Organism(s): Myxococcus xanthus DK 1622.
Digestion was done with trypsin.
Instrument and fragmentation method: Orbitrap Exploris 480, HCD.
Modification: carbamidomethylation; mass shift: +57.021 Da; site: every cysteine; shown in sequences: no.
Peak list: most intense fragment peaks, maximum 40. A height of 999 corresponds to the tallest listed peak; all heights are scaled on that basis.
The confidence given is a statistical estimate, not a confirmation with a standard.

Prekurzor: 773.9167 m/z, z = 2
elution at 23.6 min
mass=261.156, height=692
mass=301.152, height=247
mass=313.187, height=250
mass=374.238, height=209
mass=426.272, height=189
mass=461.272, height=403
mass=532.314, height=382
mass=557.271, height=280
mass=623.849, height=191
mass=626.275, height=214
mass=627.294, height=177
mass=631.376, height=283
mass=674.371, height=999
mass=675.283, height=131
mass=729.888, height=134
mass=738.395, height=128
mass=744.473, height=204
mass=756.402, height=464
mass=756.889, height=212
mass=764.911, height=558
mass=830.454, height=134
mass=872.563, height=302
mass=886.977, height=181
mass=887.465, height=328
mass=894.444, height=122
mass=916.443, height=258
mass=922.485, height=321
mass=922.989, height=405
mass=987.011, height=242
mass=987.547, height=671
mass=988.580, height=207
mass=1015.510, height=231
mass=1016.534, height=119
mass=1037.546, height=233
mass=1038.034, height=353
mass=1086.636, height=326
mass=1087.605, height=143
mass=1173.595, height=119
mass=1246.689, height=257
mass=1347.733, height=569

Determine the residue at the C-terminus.
K, lysine.

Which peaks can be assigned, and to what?
261.156: y3
301.152: b3
374.238: y4
461.272: y5
532.314: y6
623.849: y12++
631.376: y7
674.371: y13++
675.283: b6
729.888: y14-NH3++
738.395: y14++
744.473: y8
764.911: p-H2O++
872.563: y9
916.443: b8
1015.510: b9
1086.636: y11
1173.595: b11
1246.689: y12
1347.733: y13

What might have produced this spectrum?
AQTCVDKIVASIGGK - 99%

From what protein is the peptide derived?
Lipoprotein (MXAN_4387, Q1D463), residues 70 to 84.